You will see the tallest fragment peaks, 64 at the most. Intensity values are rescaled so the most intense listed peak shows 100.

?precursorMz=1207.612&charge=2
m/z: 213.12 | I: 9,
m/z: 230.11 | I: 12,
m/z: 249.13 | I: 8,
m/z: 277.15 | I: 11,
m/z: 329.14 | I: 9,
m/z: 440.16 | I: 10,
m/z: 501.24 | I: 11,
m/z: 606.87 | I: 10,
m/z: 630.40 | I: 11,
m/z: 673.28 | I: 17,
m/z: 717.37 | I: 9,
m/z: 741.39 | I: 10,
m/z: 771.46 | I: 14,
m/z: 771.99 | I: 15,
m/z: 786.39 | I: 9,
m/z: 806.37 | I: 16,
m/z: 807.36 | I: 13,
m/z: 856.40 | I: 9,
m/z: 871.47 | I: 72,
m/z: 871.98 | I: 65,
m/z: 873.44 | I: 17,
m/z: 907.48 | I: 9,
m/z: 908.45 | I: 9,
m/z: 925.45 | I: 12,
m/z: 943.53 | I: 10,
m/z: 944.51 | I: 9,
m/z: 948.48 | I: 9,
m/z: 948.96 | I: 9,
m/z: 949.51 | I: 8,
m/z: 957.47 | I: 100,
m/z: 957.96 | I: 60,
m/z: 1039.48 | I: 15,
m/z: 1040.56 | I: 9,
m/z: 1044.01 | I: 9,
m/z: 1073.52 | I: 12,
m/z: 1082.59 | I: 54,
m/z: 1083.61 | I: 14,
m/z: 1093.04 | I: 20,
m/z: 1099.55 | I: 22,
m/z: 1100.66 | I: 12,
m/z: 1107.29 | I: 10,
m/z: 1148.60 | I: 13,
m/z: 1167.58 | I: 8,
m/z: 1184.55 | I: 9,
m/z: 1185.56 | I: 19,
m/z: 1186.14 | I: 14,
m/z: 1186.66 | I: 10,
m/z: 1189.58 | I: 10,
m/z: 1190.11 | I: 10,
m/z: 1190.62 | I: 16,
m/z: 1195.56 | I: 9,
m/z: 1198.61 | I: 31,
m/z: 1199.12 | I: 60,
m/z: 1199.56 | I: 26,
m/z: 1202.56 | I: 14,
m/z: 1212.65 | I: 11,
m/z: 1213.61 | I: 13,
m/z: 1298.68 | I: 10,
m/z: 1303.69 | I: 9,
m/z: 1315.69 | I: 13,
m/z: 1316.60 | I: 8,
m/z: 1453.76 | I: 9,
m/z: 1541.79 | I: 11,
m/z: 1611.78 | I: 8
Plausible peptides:
- TKVGDGDLSAEEIPENEVSLRR (99%)
Mods: none
Explained intensity: 53%
Bond coverage: 10 of 21
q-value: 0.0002
Protein match: Ribosomal RNA processing protein 1 homolog B (RRP1B, Q14684)
Location: 237-258
Precursor neutral mass: 2413.209 Da
Fragment matches:
y_5: 630.40
y_9: 1099.55
y_10: 1212.65
y_13: 1541.79
y_15++: 871.47
y_17++: 957.47
y_20++: 1093.04
b_2: 230.11
b_3: 329.14
b_5: 501.24
b_7: 673.28
b_8: 786.39
b_11: 1073.52
b_12: 1202.56
b_13: 1315.69
y_6-H2O: 741.39
y_9-NH3: 1082.59
y_10-NH3: 1195.56
y_12-NH3: 1453.76
y_14-NH3: 1611.78
b_2-NH3: 213.12
b_12-H2O: 1184.55
b_12-NH3: 1185.56
b_13-NH3: 1298.68
y_13++ or b_15++: 771.46
b_9-NH3 or y_7-NH3: 856.40
b_9 or y_7: 873.44
precursor-H2O++: 1198.61
y_9-NH3 iso1: 1083.61
y_9 iso1: 1100.66
b_13 iso1: 1316.60

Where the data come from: The sample comes from Homo sapiens. The sample: strain: HEK293A; material: cells; genotype: co-transfected NTD-RRP1B and CTD-PP1g split TurboID; treatment: biotin labeling; time: 4 h biotin labeling; extract: streptavidin affinity purification, on-bead digestion. Proteolytic enzyme: trypsin. Recorded with HCD fragmentation (instrument: LTQ Orbitrap). Fragment m/z values are accurate only to about 0.5.